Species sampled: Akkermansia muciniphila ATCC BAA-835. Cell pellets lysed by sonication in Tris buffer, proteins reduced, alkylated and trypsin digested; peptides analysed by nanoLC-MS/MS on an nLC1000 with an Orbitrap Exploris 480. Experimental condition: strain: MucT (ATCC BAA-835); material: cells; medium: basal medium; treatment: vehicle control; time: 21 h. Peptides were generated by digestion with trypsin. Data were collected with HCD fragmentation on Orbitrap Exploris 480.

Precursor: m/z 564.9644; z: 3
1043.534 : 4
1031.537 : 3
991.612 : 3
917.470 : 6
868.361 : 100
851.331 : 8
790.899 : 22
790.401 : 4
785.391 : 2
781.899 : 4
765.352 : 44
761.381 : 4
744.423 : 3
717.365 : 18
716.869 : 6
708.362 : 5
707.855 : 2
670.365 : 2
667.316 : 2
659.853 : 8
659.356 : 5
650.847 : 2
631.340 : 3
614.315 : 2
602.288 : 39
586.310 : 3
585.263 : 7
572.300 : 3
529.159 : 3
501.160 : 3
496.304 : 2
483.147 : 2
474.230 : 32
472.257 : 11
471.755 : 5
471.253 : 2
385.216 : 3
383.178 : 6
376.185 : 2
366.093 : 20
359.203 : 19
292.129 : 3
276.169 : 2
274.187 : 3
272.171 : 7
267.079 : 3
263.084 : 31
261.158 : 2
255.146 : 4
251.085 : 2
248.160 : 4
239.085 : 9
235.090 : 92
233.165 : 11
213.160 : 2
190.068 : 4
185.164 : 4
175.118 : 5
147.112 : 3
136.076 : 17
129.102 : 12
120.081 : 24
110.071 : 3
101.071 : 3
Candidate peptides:
1) LFDFKEKDVWHTK, probable, 90%
Molecular formula: C81H117N19O21
Theoretical neutral mass: 1691.8671 Da
Precursor mass error: +2.5 ppm
Share of listed intensity explained: 14%
Protein match: Glycoside hydrolase family 31 (Amuc_1008, B2UQU9)
Position in protein: 969-981
Protein's organism: Akkermansia muciniphila
Neutral mass: 1691.871 Da
Matched peaks: imm(H) = 110.071 | imm(F) = 120.081 | y1-18 = 129.102 | y1 = 147.112 | a2 = 233.165 | y2 = 248.160 | b2 = 261.158 | b3 = 376.185 | y3 = 385.216 | y10-17^2 = 650.847 | y10^2 = 659.356 | y5 = 670.365 | y11-18^2 = 707.855 | y11-17^2 = 708.362 | y11^2 = 716.869 | y12-17^2 = 781.899 | y6 = 785.391 | y12^2 = 790.401